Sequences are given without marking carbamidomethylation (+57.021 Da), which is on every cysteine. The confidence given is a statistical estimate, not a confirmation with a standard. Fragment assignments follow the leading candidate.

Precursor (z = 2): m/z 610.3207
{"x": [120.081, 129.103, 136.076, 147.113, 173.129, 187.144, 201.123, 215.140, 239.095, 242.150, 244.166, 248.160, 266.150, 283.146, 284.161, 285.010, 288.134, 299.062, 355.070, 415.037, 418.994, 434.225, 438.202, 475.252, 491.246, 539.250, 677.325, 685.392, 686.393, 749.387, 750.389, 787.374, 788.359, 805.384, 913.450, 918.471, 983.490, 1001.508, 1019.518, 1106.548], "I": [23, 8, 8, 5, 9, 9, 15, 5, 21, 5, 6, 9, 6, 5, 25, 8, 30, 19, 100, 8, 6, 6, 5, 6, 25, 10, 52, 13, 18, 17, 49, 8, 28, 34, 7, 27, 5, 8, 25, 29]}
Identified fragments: 147.113 [y1], 248.160 [y2], 434.225 [y4], 491.246 [y5], 677.325 [y6], 805.384 [y7], 918.471 [y8], 1019.518 [y9], 1106.548 [y10], 201.123 [b2], 129.103 [y1-H2O], 787.374 [y7-H2O], 788.359 [y7-NH3], 1001.508 [y9-H2O], 284.161 [b3-H2O], 173.129 [a2], 187.144 [int TL-CO], 215.140 [int TL], 242.150 [int LQ]
Peptide candidates:
1) LSTLQWGGETK [secure]
Modifications: none | Share of listed intensity explained: 47% | Backbone bonds with an ion: 9 of 10 | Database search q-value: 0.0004 | Protein: Protein lava lamp-like (LOC113508037, A0A7E5X0V2)

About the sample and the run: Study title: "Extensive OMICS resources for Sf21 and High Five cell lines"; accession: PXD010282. The study's record names Spodoptera frugiperda and Trichoplusia ni. Proteolysis was carried out with trypsin. Fragment m/z values are singly charged equivalents where a charge could be assigned, and as recorded otherwise.